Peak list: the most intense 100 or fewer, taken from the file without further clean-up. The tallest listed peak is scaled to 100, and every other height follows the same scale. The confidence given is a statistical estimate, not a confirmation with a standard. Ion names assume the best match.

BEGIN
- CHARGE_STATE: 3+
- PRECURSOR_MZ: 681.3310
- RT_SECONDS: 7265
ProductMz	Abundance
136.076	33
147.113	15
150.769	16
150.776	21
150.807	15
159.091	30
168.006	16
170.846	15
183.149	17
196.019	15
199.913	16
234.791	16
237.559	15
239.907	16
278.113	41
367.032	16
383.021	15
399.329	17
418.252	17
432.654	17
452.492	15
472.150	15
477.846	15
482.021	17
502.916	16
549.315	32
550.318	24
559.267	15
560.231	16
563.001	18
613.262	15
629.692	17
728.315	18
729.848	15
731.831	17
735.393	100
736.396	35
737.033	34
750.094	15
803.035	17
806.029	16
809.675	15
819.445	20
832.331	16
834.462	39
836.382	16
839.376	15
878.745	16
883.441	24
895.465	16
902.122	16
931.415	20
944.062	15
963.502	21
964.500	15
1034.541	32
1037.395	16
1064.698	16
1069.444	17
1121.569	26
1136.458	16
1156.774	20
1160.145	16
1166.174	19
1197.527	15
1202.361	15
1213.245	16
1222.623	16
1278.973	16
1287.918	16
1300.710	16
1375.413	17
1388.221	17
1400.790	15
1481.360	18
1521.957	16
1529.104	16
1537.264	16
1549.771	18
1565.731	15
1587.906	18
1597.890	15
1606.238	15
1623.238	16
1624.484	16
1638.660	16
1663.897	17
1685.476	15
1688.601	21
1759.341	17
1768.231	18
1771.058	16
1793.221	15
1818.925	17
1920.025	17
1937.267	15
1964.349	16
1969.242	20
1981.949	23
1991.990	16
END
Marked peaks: 549.32 = y4 | 735.39 = y5 +W | 834.46 = y6 +V | 963.50 = y7 +E | 1034.54 = y8 +A | 1121.57 = y9 +S | 1222.62 = y10 +T | 278.11 = b2 +YN | 136.08 = imm(Y) | 159.09 = imm(W) | 550.32 = y4 isotope | 736.40 = y5 isotope | 964.50 = y7 isotope
Suggested sequence: YNPLSNMTSAEVWNFLR
P(correct): 99%
Elemental formula: C92H136N24O27S
Error: -0.8 ppm
Intensity explained: 23%
Backbone bonds with an ion: 8 of 16
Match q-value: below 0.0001
Stretches of unproven order: Y1-N2, P3-M7, N14-R17

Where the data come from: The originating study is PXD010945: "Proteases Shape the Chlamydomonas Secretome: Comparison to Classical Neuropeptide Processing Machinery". organism=Chlamydomonas reinhardtii. Conditions of this sample: material: soluble secretome of mating gametes; extract: SDS-PAGE gel slice, tryptic digest. The sample was digested using trypsin. MS instrument: Orbitrap Fusion.